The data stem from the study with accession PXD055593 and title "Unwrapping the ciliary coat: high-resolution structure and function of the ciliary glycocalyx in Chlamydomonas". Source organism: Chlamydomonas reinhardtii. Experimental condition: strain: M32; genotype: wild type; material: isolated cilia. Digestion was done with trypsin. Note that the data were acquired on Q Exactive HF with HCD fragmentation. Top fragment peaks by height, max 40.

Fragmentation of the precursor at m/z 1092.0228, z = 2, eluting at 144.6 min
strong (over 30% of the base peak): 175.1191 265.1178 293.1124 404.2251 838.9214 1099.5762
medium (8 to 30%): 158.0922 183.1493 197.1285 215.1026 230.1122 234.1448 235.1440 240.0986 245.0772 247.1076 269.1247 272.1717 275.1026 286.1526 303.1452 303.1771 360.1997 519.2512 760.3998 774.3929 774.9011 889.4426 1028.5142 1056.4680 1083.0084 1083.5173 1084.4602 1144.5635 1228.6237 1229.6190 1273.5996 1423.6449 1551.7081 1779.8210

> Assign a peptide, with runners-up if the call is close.
EYVDEYREPLEQLDTQR
Certainty: very high, 99%

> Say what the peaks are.
158.0922 [y1-NH3] | 175.1191 [y1] | 215.1026 [int. VD] | 230.1122 [int. TQ] | 245.0772 [int. DE] | 265.1178 [a2] | 275.1026 [b2-H2O] | 286.1526 [y2-NH3] | 293.1124 [b2] | 303.1771 [y2] | 404.2251 [y3] | 519.2512 [y4] | 760.3998 [y6] | 774.3929 [y12^2+] | 774.9011 [y12^2+ M+1] | 838.9214 [y13^2+] | 889.4426 [y7] | 1056.4680 [a8] | 1083.0084 [precursor-H2O^2+] | 1083.5173 [precursor-NH3^2+] | 1084.4602 [b8] | 1099.5762 [y9] | 1228.6237 [y10] | 1229.6190 [y10 M+1] | 1423.6449 [b11] | 1551.7081 [b12] | 1779.8210 [b14]

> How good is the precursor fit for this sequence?
The calculated m/z is 1092.0162, so the error is +6.0 ppm.